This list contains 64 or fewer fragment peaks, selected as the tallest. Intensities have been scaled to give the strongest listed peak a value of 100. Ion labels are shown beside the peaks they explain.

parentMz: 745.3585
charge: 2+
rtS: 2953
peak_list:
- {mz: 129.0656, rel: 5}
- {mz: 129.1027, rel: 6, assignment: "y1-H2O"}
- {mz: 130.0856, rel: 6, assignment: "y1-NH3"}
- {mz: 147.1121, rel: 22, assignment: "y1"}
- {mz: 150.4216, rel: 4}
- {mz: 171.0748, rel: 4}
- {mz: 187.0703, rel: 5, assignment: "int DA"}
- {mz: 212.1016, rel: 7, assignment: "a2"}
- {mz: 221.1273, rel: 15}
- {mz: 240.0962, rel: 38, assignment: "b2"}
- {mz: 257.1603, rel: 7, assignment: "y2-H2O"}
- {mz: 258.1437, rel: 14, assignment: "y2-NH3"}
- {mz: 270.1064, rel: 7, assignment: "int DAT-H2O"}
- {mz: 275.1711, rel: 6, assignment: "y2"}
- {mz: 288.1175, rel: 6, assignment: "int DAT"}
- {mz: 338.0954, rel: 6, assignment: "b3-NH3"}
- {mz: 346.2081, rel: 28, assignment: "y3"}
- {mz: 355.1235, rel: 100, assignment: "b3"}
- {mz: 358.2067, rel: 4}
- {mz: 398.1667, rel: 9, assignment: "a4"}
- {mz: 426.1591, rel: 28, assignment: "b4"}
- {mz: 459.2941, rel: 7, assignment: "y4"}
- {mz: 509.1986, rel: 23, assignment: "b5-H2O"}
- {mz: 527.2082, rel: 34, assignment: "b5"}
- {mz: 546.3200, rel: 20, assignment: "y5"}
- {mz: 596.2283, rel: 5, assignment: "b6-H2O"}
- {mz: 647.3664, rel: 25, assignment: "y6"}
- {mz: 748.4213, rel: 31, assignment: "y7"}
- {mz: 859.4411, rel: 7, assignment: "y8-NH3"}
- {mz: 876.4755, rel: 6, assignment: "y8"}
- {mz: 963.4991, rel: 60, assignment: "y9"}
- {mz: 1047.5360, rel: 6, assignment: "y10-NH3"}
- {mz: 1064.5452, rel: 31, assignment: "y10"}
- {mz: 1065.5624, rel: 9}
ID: [Gln->pyro-Glu]-QQDATSQTTSLAQK
Certainty: confident, 99%
Monoisotopic mass: 1488.7056 Da
Explained intensity: 93%
Backbone bonds with an ion: 12 of 13
Taxon: Saccharomyces cerevisiae
Measured neutral mass: 1488.702 Da
Residues whose order the peaks leave open: Q1-Q2

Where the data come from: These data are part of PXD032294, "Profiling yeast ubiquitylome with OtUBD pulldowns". The sample is from Saccharomyces cerevisiae. Sample details: material: whole cell lysate, affinity pulldown eluate; medium: YPD; time: mid-exponential phase. The proteins were cleaved with trypsin. The instrument used was Q Exactive.